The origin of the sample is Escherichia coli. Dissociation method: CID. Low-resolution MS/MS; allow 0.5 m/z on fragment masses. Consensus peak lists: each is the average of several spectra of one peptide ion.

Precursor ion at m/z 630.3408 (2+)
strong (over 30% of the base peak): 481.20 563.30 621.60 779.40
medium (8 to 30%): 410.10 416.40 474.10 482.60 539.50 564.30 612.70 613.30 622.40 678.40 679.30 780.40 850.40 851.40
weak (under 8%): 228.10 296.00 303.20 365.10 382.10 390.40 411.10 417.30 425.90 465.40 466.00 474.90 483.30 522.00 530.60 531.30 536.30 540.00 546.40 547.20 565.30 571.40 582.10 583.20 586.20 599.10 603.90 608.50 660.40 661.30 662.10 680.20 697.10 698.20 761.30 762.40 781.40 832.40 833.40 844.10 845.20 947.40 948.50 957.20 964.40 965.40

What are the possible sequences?
* Q[Gln->pyro-Glu]ALNATDFLKR, probability 0.99

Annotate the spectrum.
303.20 (y2+); 382.10 (a4+); 410.10 (b4+); 411.10 (b4+ isotope); 416.40 (y3+); 417.30 (y3+ isotope); 481.20 (b5+); 482.60 (y8++); 539.50 (y9++); 563.30 (y4+); 564.30 (y4+ isotope); 621.60 (parent-H2O++); 660.40 (y5-H2O+); 661.30 (y5-NH3+); 678.40 (y5+); 761.30 (y6-H2O+); 779.40 (y6+); 780.40 (y6+ isotope); 832.40 (y7-H2O+); 850.40 (y7+); 851.40 (y7+ isotope); 947.40 (y8-NH3+); 948.50 (y8-NH3+ isotope); 964.40 (y8+); 965.40 (y8+ isotope)

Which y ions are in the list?
y2, y3, y4, y5, y6, y7, y8 and y9.

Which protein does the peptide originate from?
Exopolyphosphatase (ppx, P0AFL6), residues 94 to 104.